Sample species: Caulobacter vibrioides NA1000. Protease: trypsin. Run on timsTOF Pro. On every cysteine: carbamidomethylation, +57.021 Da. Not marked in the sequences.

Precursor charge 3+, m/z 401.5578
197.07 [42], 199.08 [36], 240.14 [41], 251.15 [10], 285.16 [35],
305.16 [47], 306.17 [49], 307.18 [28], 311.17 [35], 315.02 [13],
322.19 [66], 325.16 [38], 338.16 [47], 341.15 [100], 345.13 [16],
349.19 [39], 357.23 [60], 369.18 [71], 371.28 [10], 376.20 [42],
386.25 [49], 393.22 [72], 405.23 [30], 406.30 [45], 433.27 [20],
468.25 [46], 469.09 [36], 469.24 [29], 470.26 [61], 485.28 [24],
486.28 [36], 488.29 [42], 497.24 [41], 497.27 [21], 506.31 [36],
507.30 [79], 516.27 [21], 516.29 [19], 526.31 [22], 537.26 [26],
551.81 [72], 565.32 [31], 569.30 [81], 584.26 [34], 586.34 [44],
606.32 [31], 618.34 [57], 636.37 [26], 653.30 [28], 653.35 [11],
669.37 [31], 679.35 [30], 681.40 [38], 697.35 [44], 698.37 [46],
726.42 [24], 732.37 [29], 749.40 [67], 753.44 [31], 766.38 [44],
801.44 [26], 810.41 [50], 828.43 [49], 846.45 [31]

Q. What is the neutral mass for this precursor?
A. 1201.652 Da, calculated as (m/z − 1.00728) × 3.

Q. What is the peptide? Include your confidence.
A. TVRPDQLAFR, 0.99

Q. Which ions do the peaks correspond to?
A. 305.16: y_2-NH3; 322.19: y_2; 349.19: b_6++; 357.23: b_3; 376.20: y_3-NH3; 393.22: y_3; 468.25: int. VRPD; 497.24: int. RPDQ; 506.31: y_4; 569.30: b_5; 669.37: a_6; 679.35: b_6-H2O; 697.35: b_6; 732.37: y_6-NH3; 749.40: y_6; 828.43: y_7-H2O; 846.45: y_7

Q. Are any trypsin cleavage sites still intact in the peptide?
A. Missed cleavages: none.

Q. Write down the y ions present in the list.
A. y2, y3, y4, y6 and y7.

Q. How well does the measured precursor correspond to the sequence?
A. Error in ppm: -4.3 (calculated m/z 401.5595).

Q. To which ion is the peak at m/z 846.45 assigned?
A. At m/z 846.45: y_7, corresponding to the last 7 residues (PDQLAFR), charge 1+.